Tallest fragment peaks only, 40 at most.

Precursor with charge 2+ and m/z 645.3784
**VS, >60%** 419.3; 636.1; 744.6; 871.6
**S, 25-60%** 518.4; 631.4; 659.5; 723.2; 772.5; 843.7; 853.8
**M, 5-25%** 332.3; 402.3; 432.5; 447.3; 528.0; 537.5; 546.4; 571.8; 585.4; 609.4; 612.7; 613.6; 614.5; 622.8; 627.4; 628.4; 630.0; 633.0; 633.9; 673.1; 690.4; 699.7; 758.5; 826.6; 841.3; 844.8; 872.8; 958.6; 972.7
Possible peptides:
1. LGFEVILVSANK - 0.99
Formula: C60H100N14O17
Precursor mass error: +2.4 ppm
Bonds covered: 7 of 11
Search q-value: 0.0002
From protein: SEC14 domain and spectrin repeat-containing protein 1 (Sestd1, Q80UK0)
Organism: Mus musculus
Observed mass: 1288.742 Da
Ion assignments:
- b8, 871.6
- y4, 419.3
- y7, 744.6
- precursor-18^2, 636.1
- b7, 772.5
- y6, 631.4
- y5, 518.4
- y8, 843.7
- b6, 659.5
- y6-17, 614.5
- b5, 546.4
- y8+i, 844.8
- b9, 958.6
- y9, 972.7
- y4-17, 402.3
- y3, 332.3
- b8+i, 872.8
- b4, 447.3

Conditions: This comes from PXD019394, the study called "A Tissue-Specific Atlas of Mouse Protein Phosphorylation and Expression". This sample is of Mus musculus origin. The sample: run type: fraction series; material: brain; extract: whole proteome, in-gel tryptic digest; fraction: 6. Protease: trypsin. Tandem mass spectra were obtained on LTQ Orbitrap by means of CID fragmentation. Expect fragment mass errors of up to 0.5 m/z.